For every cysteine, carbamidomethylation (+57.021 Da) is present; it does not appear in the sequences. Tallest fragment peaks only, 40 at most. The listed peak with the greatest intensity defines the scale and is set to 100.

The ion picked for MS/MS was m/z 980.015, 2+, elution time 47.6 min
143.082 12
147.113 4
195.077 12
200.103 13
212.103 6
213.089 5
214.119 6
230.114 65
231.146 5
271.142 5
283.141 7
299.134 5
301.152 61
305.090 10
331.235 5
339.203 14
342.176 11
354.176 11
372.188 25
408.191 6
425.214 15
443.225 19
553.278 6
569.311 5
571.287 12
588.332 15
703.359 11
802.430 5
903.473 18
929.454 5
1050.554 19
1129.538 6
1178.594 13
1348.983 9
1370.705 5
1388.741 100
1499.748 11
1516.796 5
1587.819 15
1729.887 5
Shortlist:
1. TQAAAQPIQFTVDQEALK - 0.99
Calculated mass: 1958.0109 Da
Share of listed intensity explained: 89%
Bond coverage: 14 of 17
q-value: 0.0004
Residues the ladder does not order: T1-Q2, P7-I8, A16-L17
Peak annotations:
147.113	y(1)+
331.235	y(3)+
588.332	y(5)+
703.359	y(6)+
802.430	y(7)+
903.473	y(8)+
1050.554	y(9)+
1178.594	y(10)+
1388.741	y(12)+
1516.796	y(13)+
1587.819	y(14)+
1729.887	y(16)+
230.114	b(2)+
301.152	b(3)+
372.188	b(4)+
443.225	b(5)+
571.287	b(6)+
1499.748	b(14)+
1370.705	y(12)-H2O+
212.103	b(2)-H2O+
213.089	b(2)-NH3+
283.141	b(3)-H2O+
354.176	b(4)-H2O+
425.214	b(5)-H2O+
553.278	b(6)-H2O+
143.082	AA internal
200.103	QA internal
214.119	AAA internal
271.142	QAA internal
339.203	QPI internal
342.176	QAAA internal

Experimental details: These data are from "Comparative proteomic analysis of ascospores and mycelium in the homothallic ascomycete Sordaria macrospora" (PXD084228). The sample was prepared from Sordaria macrospora. The sample: genotype: wild type; medium: SWG medium. Proteolysis: trypsin. Instrument: Q Exactive HF; fragmentation: HCD.